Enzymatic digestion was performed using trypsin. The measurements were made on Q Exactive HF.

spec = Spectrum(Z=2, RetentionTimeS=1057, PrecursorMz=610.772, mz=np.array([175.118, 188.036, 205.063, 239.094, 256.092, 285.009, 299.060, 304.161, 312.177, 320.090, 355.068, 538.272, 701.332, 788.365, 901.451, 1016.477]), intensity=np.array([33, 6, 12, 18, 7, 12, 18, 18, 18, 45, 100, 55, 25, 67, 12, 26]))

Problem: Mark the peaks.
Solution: [(175.118, "y1 +R"), (312.177, "y2 +H"), (538.272, "y4 +PE"), (701.332, "y5 +Y"), (788.365, "y6 +S"), (901.451, "y7 +L"), (1016.477, "y8 +D"), (205.063, "b2 +GM[Oxidation]"), (320.090, "b3 +D"), (256.092, "b3-CH4SO")]

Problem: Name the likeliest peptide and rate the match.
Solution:
1. GM[Oxidation]DLSYPEHR | 99%

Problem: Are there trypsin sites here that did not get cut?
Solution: Zero missed sites.

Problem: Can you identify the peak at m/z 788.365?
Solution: That peak, m/z 788.365, is y6: the last 6 residues (SYPEHR), charge 1+.

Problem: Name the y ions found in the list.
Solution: y1, y2, y4, y5, y6, y7 and y8.

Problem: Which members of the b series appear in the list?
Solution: b2 and b3.